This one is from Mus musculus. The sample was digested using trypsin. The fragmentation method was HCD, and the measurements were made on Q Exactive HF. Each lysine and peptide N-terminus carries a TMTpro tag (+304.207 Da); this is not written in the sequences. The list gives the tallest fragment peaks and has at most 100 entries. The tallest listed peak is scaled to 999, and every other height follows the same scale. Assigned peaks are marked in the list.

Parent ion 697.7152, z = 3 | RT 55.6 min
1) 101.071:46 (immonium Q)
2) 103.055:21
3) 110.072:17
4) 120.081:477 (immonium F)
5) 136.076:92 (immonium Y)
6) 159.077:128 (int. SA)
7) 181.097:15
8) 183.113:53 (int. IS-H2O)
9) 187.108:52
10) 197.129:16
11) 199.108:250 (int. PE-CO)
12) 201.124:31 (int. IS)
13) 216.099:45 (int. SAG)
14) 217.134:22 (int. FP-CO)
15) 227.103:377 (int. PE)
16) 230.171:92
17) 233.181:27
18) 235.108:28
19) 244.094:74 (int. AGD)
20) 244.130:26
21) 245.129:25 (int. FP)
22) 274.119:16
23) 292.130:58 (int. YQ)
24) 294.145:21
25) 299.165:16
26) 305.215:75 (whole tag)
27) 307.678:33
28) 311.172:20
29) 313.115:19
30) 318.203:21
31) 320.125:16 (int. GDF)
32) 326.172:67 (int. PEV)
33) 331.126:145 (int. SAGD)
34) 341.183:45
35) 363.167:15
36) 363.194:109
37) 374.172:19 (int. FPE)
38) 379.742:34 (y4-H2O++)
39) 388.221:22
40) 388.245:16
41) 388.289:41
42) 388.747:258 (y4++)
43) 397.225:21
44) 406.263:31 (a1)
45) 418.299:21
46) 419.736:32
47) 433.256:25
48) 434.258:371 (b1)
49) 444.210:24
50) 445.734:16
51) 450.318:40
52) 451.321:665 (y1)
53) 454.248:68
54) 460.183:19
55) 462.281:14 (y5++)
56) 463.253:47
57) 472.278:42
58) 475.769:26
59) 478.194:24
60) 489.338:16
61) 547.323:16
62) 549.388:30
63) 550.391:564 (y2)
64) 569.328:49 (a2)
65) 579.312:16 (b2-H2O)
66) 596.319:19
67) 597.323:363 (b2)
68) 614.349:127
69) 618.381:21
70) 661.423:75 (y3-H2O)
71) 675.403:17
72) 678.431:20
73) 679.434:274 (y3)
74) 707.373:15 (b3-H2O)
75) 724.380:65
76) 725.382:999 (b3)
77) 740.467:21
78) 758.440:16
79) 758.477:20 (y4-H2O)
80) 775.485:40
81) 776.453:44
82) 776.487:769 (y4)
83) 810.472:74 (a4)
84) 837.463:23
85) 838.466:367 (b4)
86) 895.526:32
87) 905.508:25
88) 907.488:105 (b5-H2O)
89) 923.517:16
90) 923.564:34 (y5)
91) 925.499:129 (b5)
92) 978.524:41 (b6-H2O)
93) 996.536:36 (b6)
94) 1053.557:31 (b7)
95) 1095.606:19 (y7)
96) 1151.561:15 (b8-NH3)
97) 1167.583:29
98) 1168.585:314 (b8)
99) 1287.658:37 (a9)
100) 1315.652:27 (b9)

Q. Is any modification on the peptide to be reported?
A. No modification to report.

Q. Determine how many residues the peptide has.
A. Number of residues: 13.

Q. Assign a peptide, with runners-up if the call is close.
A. EYQISAGDFPEVK
Match confidence: 0.99

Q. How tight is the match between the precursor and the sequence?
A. theoretical_mz=697.7133; error=+2.7 ppm.

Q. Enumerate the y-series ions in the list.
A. y1, y2, y3, y4, y5 and y7.

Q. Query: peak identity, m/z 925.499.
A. Ion: b5. m/z: 925.499. Corresponds to the first 5 residues (EYQIS), charge 1+.